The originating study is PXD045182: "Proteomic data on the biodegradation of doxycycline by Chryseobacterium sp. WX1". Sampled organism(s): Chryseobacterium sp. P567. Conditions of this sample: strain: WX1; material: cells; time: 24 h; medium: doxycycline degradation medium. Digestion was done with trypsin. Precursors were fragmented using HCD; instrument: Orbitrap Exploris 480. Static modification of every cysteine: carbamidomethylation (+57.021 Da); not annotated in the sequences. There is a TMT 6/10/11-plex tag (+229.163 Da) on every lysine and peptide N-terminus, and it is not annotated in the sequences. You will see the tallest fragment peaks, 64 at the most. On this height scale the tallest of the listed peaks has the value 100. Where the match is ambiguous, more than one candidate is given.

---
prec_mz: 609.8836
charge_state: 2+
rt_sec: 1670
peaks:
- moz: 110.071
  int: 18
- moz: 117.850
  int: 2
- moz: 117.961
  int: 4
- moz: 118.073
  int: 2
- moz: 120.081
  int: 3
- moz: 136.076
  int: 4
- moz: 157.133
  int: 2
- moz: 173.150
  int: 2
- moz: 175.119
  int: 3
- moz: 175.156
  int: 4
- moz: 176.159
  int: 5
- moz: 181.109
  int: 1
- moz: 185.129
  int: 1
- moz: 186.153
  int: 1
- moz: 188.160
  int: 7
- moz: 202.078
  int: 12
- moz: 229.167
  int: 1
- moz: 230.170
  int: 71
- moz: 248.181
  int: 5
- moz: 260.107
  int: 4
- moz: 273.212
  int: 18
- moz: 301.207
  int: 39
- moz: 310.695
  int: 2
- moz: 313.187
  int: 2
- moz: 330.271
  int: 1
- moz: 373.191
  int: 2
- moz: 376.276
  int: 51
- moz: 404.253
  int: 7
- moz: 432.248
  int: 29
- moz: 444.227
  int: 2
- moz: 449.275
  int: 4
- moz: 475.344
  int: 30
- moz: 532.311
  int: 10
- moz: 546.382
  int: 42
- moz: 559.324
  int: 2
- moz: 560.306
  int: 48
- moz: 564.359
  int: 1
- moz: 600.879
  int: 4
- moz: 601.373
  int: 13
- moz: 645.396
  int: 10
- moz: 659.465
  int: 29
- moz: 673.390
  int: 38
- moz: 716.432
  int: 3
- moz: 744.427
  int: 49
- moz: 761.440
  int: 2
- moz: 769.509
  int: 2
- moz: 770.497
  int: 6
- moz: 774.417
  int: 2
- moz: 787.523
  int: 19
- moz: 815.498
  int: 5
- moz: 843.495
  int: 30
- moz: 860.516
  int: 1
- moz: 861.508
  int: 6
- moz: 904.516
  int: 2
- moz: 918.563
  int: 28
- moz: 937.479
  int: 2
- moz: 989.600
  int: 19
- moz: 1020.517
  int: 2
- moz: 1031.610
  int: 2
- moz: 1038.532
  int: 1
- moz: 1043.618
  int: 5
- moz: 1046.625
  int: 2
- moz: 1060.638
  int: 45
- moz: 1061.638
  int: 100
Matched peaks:
y1 +K	376.276
y2 +V	475.344
y3 +A	546.382
y4 +L	659.465
y5 +Q	787.523
y6 +M	918.563
b1 +A	301.207
b2 +M	432.248
b3 +Q	560.306
b4 +L	673.390
b5 +A	744.427
b6 +V	843.495
y5-NH3	770.497
a1	273.212
a2	404.253
a3	532.311
a4	645.396
a5	716.432
a6	815.498
parent-H2O 2+	600.879
parent-NH3 2+	601.373
int. LA-CO	157.133
int. LA	185.129
int. MQ	260.107
int. QLA	313.187
int. MQL	373.191
int. MQLA	444.227
tag ion	230.170
Leading candidate: AMQLAVK (confidence 99%)
Modifications: only the fixed ones | Formula: C49[13C]8H101N11[15N]2O13S | From protein: 3-oxoacyl-[acyl-carrier-protein] synthase 2 (fabF, A0AAD1DXB4) | Position in protein: 282-288 | Measured neutral mass: 1217.753 Da | Residues whose order the peaks leave open: none